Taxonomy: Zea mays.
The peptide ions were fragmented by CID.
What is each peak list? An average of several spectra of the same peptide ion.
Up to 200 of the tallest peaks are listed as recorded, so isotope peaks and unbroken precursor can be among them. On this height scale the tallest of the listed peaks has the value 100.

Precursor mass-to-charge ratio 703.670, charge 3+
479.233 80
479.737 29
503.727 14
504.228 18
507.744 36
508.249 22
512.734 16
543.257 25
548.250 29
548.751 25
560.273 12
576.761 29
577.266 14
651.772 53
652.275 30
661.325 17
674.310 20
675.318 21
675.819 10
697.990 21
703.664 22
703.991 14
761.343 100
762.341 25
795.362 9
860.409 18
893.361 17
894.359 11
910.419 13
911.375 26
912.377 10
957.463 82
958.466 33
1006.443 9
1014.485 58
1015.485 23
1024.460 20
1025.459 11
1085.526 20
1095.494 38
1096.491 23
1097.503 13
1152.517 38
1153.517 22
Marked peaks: {"560.273": "y5", "674.310": "y6", "761.343": "y7", "860.409": "y8", "957.463": "y9", "479.233": "y9 2+", "1014.485": "y10", "507.744": "y10 2+", "1085.526": "y11", "543.257": "y11 2+", "911.375": "b9", "1024.460": "b10", "512.734": "b10 2+", "1095.494": "b11", "548.250": "b11 2+", "1152.517": "b12", "576.761": "b12 2+", "910.419": "b18 2+", "893.361": "b9-H2O", "1006.443": "b10-H2O", "503.727": "b10-H2O 2+", "504.228": "b10-NH3 2+", "697.990": "parent-NH3 3+", "703.664": "parent 3+", "479.737": "y9 2+ iso1", "508.249": "y10 2+ iso1", "548.751": "b11 2+ iso1", "577.266": "b12 2+ iso1", "703.991": "parent 3+ iso1", "762.341": "y7 iso1", "894.359": "b9-H2O iso1", "912.377": "b9 iso1", "958.466": "y9 iso1", "1015.485": "y10 iso1", "1025.459": "b10 iso1", "1096.491": "b11 iso1", "1097.503": "b11 iso2", "1153.517": "b12 iso1"}
Candidate peptides:
  TQPHDASSSLAGPVSNNRPSS 0.90
Modified residues: none | Monoisotopic mass: 2107.9883 Da | Bonds covered: 9 of 20